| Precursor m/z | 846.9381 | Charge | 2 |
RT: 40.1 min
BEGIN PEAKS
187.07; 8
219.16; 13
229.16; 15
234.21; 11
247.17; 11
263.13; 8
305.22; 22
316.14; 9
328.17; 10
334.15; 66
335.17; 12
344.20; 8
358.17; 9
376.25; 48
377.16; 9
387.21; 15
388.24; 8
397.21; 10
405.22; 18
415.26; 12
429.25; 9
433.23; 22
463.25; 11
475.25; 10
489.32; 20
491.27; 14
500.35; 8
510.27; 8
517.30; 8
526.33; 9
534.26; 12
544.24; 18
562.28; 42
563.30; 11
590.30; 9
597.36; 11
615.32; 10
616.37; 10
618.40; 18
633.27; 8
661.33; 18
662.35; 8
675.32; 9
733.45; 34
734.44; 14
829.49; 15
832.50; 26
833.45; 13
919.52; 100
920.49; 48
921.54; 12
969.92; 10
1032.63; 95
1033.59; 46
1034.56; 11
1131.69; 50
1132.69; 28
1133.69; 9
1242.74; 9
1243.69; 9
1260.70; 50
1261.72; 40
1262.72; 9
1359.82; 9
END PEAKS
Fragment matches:
234.21 y2 +SK
305.22 y3 +A
376.25 y4 +A
489.32 y5 +L
618.40 y6 +E
733.45 y7 +D
832.50 y8 +V
919.52 y9 +S
1032.63 y10 +L
1131.69 y11 +V
1260.70 y12 +E
1359.82 y13 +V
187.07 b2 +AD
334.15 b3 +F
433.23 b4 +V
562.28 b5 +E
661.33 b6 +V
316.14 b3-18
415.26 b4-18
544.24 b5-18
405.22 a4
534.26 a5
633.27 a6
377.16 y4 iso1
563.30 b5 iso1
662.35 b6 iso1
734.44 y7 iso1
833.45 y8 iso1
920.49 y9 iso1
1033.59 y10 iso1
1132.69 y11 iso1
1261.72 y12 iso1
Possible sequences:
#1 ADFVEVLSVDELAASK, high, 99%
Modified residues: none; Calculated mass: 1691.8618 Da; Precursor mass error: -0.1 ppm; Cleavages seen: 13 of 15; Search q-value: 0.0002; Measured neutral mass: 1691.862 Da; Residues the ladder does not order: A1-D2, S15-K16

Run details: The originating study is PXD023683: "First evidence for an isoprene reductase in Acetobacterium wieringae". Experimental condition: organism: enrichment culture (Acetobacterium wieringae and Comamonas sp.); material: cells; medium: H2/bicarbonate minimal medium; treatment: isoprene; time: 10 days. Digestion: trypsin. Fragmentation: HCD; instrument: Orbitrap Fusion Lumos. Low-resolution MS/MS; allow 0.5 m/z on fragment masses.